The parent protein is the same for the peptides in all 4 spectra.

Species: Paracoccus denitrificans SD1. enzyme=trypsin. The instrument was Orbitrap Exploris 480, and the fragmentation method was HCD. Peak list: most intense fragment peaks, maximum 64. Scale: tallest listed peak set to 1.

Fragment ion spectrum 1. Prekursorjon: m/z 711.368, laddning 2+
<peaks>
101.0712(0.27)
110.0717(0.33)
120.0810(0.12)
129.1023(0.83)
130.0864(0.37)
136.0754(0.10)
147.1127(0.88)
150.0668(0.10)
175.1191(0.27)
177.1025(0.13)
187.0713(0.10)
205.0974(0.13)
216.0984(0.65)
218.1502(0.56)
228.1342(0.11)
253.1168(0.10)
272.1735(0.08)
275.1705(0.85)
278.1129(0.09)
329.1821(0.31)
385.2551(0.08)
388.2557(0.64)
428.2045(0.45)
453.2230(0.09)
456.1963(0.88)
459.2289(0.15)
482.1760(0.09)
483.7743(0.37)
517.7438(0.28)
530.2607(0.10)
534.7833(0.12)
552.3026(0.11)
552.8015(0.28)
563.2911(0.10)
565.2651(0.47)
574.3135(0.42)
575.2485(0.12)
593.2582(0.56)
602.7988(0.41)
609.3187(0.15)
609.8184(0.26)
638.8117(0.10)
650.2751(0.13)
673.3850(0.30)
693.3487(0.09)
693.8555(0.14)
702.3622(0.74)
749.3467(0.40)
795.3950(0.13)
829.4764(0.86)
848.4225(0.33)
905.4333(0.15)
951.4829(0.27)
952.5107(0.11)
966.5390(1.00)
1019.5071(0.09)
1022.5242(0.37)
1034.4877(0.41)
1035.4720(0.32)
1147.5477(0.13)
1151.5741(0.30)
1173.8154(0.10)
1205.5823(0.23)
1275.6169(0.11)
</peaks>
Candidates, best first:
1. GFGGHHGVVGELGAK | 0.99
Fragment assignments:
imm H 110.0717
imm F 120.0810
y1-18 129.1023
y1-17 130.0864
y1 147.1127
a2 177.1025
internal GE 187.0713
b2 205.0974
y2 218.1502
y3 275.1705
y4 388.2557
a5 428.2045
b10^2 453.2230
b5 456.1963
y10^2 483.7743
b11^2 517.7438
y11^2 552.3026
a6 565.2651
y6 574.3135
b6-18 575.2485
b6 593.2582
b13^2 602.7988
y13^2 609.3187
b7 650.2751
y7 673.3850
p-18^2 702.3622
b8 749.3467
y9 829.4764
b9 848.4225
b10 905.4333
y10 966.5390
b11 1034.4877
b12 1147.5477
b14 1275.6169

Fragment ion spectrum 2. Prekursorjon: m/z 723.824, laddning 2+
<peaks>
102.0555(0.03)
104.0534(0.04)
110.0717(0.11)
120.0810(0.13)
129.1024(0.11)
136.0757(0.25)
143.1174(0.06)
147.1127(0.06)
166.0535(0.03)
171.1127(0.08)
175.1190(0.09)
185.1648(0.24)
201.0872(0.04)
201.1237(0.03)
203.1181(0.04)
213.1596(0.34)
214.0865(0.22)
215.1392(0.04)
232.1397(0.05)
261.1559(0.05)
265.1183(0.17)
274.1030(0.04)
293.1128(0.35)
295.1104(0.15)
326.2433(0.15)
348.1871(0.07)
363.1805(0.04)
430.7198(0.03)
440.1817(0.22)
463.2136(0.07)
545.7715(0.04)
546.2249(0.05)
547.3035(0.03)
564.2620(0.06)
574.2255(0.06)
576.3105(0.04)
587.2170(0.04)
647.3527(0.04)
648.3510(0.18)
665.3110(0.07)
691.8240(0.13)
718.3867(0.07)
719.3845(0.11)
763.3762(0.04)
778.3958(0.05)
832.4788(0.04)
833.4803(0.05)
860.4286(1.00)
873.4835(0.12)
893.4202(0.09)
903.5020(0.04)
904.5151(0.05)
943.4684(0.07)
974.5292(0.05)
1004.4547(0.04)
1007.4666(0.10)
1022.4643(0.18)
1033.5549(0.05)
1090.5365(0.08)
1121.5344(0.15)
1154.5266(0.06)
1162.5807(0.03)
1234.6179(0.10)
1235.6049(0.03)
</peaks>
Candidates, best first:
1. YEFM[Oxidation]PDTALMGR | 0.99
Fragment assignments:
imm E 102.0555
imm M 104.0534
imm F 120.0810
imm Y 136.0757
y1 175.1190
y2 232.1397
a2 265.1183
b2 293.1128
internal FM[Oxidation] 295.1104
y3 363.1805
y8^2 430.7198
b3 440.1817
y5 547.3035
b4 587.2170
y6 648.3510
p-64^2 691.8240
y7 763.3762
y8 860.4286
y9-64 943.4684
y9 1007.4666
y10-64 1090.5365
y10 1154.5266

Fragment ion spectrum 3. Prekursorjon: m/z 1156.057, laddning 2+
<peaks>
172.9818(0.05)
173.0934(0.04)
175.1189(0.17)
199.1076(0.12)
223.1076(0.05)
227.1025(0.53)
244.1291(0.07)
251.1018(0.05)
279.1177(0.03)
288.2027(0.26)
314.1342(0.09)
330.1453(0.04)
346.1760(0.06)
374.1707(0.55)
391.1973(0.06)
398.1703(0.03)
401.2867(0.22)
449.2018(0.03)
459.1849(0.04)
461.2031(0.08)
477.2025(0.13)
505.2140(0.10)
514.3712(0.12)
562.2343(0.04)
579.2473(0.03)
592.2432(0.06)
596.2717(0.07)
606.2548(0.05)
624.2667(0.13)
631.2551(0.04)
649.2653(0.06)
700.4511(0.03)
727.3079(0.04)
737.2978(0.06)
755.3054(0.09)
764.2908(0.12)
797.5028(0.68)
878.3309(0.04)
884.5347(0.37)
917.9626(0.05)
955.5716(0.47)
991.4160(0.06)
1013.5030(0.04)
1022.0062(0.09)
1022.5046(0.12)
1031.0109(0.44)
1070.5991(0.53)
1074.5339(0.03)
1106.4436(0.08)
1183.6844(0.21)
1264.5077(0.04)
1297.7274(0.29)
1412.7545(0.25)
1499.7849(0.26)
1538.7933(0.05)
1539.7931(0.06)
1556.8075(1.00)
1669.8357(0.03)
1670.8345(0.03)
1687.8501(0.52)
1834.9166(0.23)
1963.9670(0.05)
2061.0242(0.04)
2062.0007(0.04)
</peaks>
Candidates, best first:
1. YSPEFMGSDNLDASPWLILR | 0.99
Fragment assignments:
y1 175.1189
internal PE-28 199.1076
a2 223.1076
internal PE 227.1025
b2 251.1018
internal FM 279.1177
y2 288.2027
internal SPE 314.1342
b3-18 330.1453
internal PEF 374.1707
y3 401.2867
a4 449.2018
b4-18 459.1849
internal SPEF 461.2031
b4 477.2025
internal PEFM 505.2140
y4 514.3712
internal PEFMG 562.2343
a5 596.2717
b5-18 606.2548
b5 624.2667
internal PEFMGS 649.2653
y5 700.4511
a6 727.3079
b6-18 737.2978
b6 755.3054
y6 797.5028
y7 884.5347
y16^2 917.9626
y8 955.5716
y18-18^2 1022.0062
y18-17^2 1022.5046
y18^2 1031.0109
y9 1070.5991
y19^2 1074.5339
y10 1183.6844
y11 1297.7274
y12 1412.7545
y13 1499.7849
y14-18 1538.7933
y14-17 1539.7931
y14 1556.8075
y15-18 1669.8357
y15-17 1670.8345
y15 1687.8501
y16 1834.9166
y17 1963.9670
y18 2061.0242

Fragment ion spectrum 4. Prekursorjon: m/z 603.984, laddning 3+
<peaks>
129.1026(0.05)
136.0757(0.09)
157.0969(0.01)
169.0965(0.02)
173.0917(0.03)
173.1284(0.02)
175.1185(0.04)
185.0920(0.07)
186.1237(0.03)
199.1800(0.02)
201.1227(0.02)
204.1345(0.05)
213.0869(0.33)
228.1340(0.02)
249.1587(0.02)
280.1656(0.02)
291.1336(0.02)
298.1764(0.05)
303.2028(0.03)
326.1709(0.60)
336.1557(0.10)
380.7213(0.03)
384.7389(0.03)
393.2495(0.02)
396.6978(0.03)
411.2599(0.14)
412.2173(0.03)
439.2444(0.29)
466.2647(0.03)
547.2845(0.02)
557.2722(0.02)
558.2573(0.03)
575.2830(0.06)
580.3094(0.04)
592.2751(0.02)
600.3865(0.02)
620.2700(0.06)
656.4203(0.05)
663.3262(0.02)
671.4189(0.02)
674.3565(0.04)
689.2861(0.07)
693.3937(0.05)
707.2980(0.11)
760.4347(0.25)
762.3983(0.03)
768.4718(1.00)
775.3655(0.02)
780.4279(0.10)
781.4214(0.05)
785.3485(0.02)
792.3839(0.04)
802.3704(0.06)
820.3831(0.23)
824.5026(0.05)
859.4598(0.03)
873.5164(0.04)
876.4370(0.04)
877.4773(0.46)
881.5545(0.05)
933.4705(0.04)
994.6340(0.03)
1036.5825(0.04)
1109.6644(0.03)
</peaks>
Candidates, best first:
1. GKDDGFSILPSLNYVGK | 0.99
Fragment assignments:
y1-18 129.1026
imm Y 136.0757
b2-17 169.0965
b2 186.1237
y2 204.1345
internal LPS-18 280.1656
internal LPS 298.1764
y3 303.2028
internal SILP 411.2599
internal PSLN 412.2173
y8^2 439.2444
y4 466.2647
internal PSLNY 575.2830
y5 580.3094
a6 592.2751
b6 620.2700
b7-18 689.2861
y6 693.3937
b7 707.2980
y7 780.4279
a8 792.3839
b8-18 802.3704
b8 820.3831
y8-18 859.4598
y8 877.4773
b9 933.4705
Probably co-isolated: TAYIPEFVLR (2+), giving b2 173.0917, y1 175.1185, b3 336.1557, y6 760.4347, y7 873.5164, y8 1036.5825

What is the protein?
MltA-interacting MipA family protein (Pden_1748, A1B2V1).

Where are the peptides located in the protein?
YSPEFMGSDNLDASPWLILR (38-57), GKDDGFSILPSLNYVGK (64-80), GFGGHHGVVGELGAK (121-135), YEFMPDTALMGR (195-206).

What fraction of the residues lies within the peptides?
64 of the 242 residues, or 26%.